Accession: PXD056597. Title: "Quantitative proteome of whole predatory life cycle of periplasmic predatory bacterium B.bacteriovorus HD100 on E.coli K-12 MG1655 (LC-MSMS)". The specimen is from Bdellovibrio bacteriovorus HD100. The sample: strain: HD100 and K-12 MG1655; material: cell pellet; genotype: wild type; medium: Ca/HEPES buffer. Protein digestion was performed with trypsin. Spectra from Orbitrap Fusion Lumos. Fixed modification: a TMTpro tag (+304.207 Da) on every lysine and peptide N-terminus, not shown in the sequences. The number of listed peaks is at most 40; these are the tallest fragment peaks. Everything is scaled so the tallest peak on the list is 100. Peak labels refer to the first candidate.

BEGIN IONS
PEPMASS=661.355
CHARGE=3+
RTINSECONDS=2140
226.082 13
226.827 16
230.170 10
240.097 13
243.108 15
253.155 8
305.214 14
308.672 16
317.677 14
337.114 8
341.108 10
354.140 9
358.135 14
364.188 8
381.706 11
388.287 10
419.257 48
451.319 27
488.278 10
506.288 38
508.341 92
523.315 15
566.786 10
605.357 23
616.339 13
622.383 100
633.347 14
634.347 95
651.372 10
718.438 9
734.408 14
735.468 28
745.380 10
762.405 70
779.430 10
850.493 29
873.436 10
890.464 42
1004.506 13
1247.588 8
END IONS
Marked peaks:
mz,ion
451.319,y1+
508.341,y2+
622.383,y3+
735.468,y4+
850.493,y5+
419.257,b1+
506.288,b2+
634.347,b3+
762.405,b4+
890.464,b5+
1004.506,b6+
1247.588,b8+
605.357,y3-NH3+
718.438,y4-NH3+
488.278,b2-H2O+
616.339,b3-H2O+
745.380,b4-NH3+
873.436,b5-NH3+
734.408,a4+
243.108,int QN
358.135,int NQD
305.214,tag ion
Sequences that fit:
#1 NSQQQNQDLNGK: 99%
Theoretical neutral mass: 1981.0474 Da | Explained intensity: 78% | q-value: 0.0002 | From protein: Uncharacterized protein (Bd0635, Q6MQ49) | Protein's organism: Bdellovibrio bacteriovorus